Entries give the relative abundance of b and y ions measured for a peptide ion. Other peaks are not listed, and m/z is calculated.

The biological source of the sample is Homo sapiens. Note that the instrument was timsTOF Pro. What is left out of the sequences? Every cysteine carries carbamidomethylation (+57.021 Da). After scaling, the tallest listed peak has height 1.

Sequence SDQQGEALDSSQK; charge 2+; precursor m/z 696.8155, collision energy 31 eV
productMz=275.171 abundance=0.613 id=y2
productMz=331.125 abundance=0.408 id=b3
productMz=362.203 abundance=0.063 id=y3
productMz=449.235 abundance=0.549 id=y4
productMz=459.183 abundance=0.655 id=b4
productMz=516.205 abundance=1.000 id=b5
productMz=564.262 abundance=0.141 id=y5
productMz=677.346 abundance=0.451 id=y6
productMz=716.285 abundance=0.563 id=b7
productMz=748.384 abundance=0.127 id=y7
productMz=877.426 abundance=0.458 id=y8
productMz=934.448 abundance=0.169 id=y9
productMz=944.396 abundance=0.317 id=b9
productMz=1062.506 abundance=0.648 id=y10

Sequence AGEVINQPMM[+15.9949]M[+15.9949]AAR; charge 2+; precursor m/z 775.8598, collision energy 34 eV
productMz=246.156 abundance=0.533 id=y2
productMz=258.108 abundance=1.000 id=b3
productMz=357.177 abundance=0.860 id=b4
productMz=464.229 abundance=0.420 id=y4
productMz=470.261 abundance=0.540 id=b5
productMz=712.362 abundance=0.880 id=b7
productMz=742.304 abundance=0.914 id=y6
productMz=839.357 abundance=0.260 id=y7
productMz=1081.459 abundance=0.527 id=y9
productMz=1376.601 abundance=0.340 id=b13

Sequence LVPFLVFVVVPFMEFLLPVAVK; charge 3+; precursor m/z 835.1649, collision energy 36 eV
productMz=513.340 abundance=0.485 id=y5
productMz=626.424 abundance=0.172 id=y6
productMz=695.894 abundance=0.456 id=y12²⁺
productMz=739.508 abundance=0.320 id=y7
productMz=745.428 abundance=0.491 id=y13²⁺
productMz=816.502 abundance=1.000 id=b7
productMz=915.570 abundance=0.308 id=b8
productMz=1015.619 abundance=0.272 id=y9
productMz=1390.780 abundance=0.107 id=y12

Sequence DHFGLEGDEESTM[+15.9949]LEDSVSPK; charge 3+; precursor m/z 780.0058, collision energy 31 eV
productMz=244.166 abundance=0.211 id=y2
productMz=253.093 abundance=0.426 id=b2
productMz=331.198 abundance=0.719 id=y3
productMz=350.158 abundance=0.382 id=b6²⁺
productMz=430.266 abundance=0.426 id=y4
productMz=436.183 abundance=0.438 id=b8²⁺
productMz=500.704 abundance=0.605 id=b9²⁺
productMz=511.247 abundance=0.382 id=y9²⁺
productMz=517.298 abundance=0.232 id=y5
productMz=561.771 abundance=0.395 id=y10²⁺
productMz=565.225 abundance=0.312 id=b10²⁺
productMz=570.267 abundance=0.399 id=b5
productMz=605.287 abundance=0.500 id=y11²⁺
productMz=608.741 abundance=0.333 id=b11²⁺
productMz=632.325 abundance=0.312 id=y6
productMz=659.265 abundance=1.000 id=b12²⁺
productMz=699.310 abundance=0.903 id=b6
productMz=732.783 abundance=0.329 id=b13²⁺
productMz=761.368 abundance=0.500 id=y7
productMz=789.325 abundance=0.382 id=b14²⁺
productMz=853.846 abundance=0.443 id=b15²⁺
productMz=871.358 abundance=0.404 id=b8
productMz=874.452 abundance=0.566 id=y8
productMz=911.360 abundance=0.298 id=b16²⁺
productMz=954.876 abundance=0.399 id=b17²⁺
productMz=1000.401 abundance=0.224 id=b9
productMz=1004.410 abundance=0.316 id=b18²⁺
productMz=1021.487 abundance=0.417 id=y9
productMz=1047.926 abundance=0.132 id=b19²⁺
productMz=1122.535 abundance=0.110 id=y10
productMz=1129.443 abundance=0.342 id=b10
productMz=1209.567 abundance=0.522 id=y11
productMz=1216.475 abundance=0.110 id=b11
productMz=1317.523 abundance=0.101 id=b12
productMz=1338.609 abundance=0.092 id=y12